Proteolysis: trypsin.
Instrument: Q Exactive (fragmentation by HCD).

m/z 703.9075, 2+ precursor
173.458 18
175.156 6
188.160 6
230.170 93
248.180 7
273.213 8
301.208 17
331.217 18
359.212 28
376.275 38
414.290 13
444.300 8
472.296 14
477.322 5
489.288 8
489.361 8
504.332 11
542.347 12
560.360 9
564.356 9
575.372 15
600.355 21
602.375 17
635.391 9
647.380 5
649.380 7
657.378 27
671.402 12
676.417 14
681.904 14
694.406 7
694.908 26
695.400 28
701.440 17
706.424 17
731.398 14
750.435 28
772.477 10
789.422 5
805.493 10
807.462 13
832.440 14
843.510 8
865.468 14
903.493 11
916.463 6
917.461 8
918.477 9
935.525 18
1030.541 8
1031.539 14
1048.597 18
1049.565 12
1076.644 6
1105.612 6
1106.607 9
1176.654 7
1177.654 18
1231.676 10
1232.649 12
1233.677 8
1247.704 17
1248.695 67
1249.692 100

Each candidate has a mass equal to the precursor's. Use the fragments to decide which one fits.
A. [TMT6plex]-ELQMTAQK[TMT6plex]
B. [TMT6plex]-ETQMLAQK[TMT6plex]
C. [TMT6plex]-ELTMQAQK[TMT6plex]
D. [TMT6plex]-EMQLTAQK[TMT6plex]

Option A, [TMT6plex]-ELQMTAQK[TMT6plex]. Number of matched b and y ions: 14 for A, 8 for B, 10 for C and 10 for D.

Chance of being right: 0.99
Fragment ions: tag ion at 230.170, a1 at 331.217, b1 at 359.212, y1 at 376.275, a2 at 444.300, b2 at 472.296, y2 at 504.332, y3 at 575.372, b3 at 600.355, y4 at 676.417, precursor-H2O++ at 694.908, precursor-NH3++ at 695.400, b4 at 731.398, y5 at 807.462, b5 at 832.440, b6 at 903.493, y6-NH3 at 918.477, y6 at 935.525, b7 at 1031.539, y7 at 1048.597